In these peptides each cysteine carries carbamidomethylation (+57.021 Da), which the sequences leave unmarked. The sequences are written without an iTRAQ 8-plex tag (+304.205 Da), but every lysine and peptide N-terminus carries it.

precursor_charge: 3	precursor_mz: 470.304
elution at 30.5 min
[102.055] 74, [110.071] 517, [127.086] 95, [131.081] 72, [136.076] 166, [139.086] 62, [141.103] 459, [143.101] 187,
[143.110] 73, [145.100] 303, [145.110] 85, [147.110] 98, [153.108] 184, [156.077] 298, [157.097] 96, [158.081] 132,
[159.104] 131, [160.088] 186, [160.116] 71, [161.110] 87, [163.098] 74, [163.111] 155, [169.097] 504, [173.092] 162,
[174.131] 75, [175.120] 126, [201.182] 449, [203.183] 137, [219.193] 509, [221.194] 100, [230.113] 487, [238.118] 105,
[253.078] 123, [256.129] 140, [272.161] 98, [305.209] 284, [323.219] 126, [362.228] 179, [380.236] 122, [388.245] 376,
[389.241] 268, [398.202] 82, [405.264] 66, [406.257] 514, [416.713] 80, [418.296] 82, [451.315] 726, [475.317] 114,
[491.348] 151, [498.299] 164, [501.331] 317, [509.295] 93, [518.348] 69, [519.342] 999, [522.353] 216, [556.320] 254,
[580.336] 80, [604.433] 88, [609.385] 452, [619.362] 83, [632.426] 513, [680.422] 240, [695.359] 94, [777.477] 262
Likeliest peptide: TIIPASAK (0.99)
Calculated mass: 1407.8911 Da
Matched intensity: 43%
Cleavages seen: 7 of 7
Protein match: Dolichyl-diphosphooligosaccharide--protein glycosyltransferase subunit 1 (C7M84_024980, A0A3R7MHH3)
Peaks accounted for: 451.315 (y1) | 522.353 (y2) | 609.385 (y3) | 680.422 (y4) | 777.477 (y5) | 389.241 (y5^2) | 406.257 (b1) | 519.342 (b2) | 632.426 (b3) | 380.236 (y5-H2O^2) | 501.331 (b2-H2O) | 491.348 (a2) | 604.433 (a3) | 230.113 (int(ASA)) | 238.118 (int(PAS-H2O)) | 256.129 (int(PAS)) | 305.209 (cleaved tag)

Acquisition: This one is from Penaeus vannamei. Recorded for this sample: material: hepatopancreas; treatment: white spot syndrome virus infection; time: 12 h post infection. Protease for the digest: trypsin. Mass spectrometer: Q Exactive HF.